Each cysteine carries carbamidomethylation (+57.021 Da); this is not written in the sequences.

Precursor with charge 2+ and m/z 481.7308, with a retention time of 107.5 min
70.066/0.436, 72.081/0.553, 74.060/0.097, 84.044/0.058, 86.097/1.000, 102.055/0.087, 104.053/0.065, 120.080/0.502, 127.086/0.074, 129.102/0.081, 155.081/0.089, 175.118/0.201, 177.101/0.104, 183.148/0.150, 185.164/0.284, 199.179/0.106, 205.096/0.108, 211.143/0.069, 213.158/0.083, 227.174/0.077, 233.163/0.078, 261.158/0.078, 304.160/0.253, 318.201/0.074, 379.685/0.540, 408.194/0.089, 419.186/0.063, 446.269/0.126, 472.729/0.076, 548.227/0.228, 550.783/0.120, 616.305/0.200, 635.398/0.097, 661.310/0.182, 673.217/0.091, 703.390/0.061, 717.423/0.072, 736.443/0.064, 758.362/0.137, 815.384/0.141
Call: FGPLEDER [firm]
Modified residues: none; Calculated mass: 961.4505 Da; Error: -3.6 ppm; Cleavages seen: 7 of 7
Labelled peaks:
86.097 → imm. L/I
379.685 → y6²⁺
120.080 → imm. F
70.066 → imm. P
304.160 → y2
548.227 → y4
175.118 → y1
661.310 → y5
183.148 → PL-CO internal
815.384 → y7
758.362 → y6
205.096 → b2
177.101 → a2
155.081 → GP internal
408.194 → y7²⁺
102.055 → imm. E
472.729 → prec-H2O²⁺
127.086 → GP-CO internal
211.143 → PL internal
419.186 → y3
84.044 → imm. E-H2O

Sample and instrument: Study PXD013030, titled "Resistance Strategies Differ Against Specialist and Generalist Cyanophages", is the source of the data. The sample: organism: Synechococcus; treatment: cyanophage infection. Proteolysis was carried out with trypsin. Mass spectrometer Q Exactive, fragmentation HCD.